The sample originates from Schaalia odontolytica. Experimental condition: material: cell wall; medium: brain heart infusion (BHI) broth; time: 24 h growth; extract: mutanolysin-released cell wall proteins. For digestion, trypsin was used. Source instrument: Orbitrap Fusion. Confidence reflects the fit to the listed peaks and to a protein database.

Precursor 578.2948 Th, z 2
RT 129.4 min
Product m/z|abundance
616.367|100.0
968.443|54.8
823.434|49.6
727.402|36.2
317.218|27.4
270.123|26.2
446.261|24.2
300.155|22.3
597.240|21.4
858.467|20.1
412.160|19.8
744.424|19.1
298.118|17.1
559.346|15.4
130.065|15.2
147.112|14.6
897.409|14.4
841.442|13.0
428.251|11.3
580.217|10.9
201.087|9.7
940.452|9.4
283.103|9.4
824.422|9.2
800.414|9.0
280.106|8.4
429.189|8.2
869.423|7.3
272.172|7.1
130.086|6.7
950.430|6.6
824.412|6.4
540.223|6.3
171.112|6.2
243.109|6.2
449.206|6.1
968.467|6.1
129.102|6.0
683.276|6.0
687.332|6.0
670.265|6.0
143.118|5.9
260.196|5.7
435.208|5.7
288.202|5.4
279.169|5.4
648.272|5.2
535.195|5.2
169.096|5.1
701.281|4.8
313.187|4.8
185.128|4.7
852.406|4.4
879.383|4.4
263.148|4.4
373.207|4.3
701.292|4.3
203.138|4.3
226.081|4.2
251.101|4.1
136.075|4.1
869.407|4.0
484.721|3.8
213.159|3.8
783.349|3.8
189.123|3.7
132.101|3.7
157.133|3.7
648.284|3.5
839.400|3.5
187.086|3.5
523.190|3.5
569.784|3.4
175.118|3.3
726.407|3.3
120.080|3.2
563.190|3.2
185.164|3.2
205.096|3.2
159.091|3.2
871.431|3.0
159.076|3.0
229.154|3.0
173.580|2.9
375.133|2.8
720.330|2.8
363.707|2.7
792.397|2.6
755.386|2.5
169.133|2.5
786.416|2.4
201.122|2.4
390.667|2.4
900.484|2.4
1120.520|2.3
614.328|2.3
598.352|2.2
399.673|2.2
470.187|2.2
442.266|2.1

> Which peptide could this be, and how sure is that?
[Gln->pyro-Glu]-QWNQGLEGLK
Confidence: secure, 99%
Close rivals: -

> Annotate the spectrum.
y1-H2O (129.102) | y1-NH3 (130.086) | GL-CO internal (143.118) | y1 (147.112) | Imm-W (159.091) | GL internal (171.112) | NQ internal (243.109) | y2 (260.196) | a2 (270.123) | b2-H2O (280.106) | b2 (298.118) | GLE internal (300.155) | y3 (317.218) | y7-H2O^2 (363.707) | b3 (412.160) | y4-H2O (428.251) | WNQ internal (429.189) | y4 (446.261) | b4-NH3 (523.190) | b4 (540.223) | y5 (559.346) | precursor-NH3^2 (569.784) | b5-NH3 (580.217) | b5 (597.240) | y6-H2O (598.352) | y6 (616.367) | y7-H2O (726.407) | y7-NH3 (727.402) | y7 (744.424) | y8-NH3 (841.442) | y8 (858.467)